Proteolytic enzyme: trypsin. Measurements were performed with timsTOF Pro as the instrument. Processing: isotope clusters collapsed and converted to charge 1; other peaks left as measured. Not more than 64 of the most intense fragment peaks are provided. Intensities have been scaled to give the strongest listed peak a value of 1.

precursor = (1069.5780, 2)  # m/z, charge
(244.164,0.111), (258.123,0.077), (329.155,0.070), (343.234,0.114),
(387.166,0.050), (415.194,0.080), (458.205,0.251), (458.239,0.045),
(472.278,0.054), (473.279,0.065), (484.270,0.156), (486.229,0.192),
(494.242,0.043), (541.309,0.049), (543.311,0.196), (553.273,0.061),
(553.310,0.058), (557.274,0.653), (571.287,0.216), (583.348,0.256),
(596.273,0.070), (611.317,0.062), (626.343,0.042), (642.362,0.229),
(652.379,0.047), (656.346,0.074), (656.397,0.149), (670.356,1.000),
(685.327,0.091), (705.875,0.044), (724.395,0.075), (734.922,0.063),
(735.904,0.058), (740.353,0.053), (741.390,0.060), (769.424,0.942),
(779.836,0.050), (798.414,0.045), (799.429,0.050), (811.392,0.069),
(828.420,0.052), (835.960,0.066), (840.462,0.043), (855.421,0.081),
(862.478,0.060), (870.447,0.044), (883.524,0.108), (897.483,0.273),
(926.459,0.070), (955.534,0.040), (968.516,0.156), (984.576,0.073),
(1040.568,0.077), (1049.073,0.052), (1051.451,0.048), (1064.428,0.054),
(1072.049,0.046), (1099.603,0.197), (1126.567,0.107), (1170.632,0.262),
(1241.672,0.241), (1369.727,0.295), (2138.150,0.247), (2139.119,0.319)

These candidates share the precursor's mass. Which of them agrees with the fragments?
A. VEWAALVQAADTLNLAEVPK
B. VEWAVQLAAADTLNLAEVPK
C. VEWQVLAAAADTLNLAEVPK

A, namely VEWAALVQAADTLNLAEVPK. The b and y ion matches total 20 for A, 16 for B and 15 for C.

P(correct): 0.99
Assigned peaks:
244.164: y2
343.234: y3
472.278: y4
543.311: y5
656.397: y6
883.524: y8
984.576: y9
1099.603: y10
1170.632: y11
1241.672: y12
1369.727: y13
862.478: y17++
955.534: y18++
415.194: b3
486.229: b4
557.274: b5
670.356: b6
769.424: b7
897.483: b8
968.516: b9
458.239: a4
642.362: a6
2138.150: precursor
258.123: WA internal
387.166: EWA internal
458.205: EWAA internal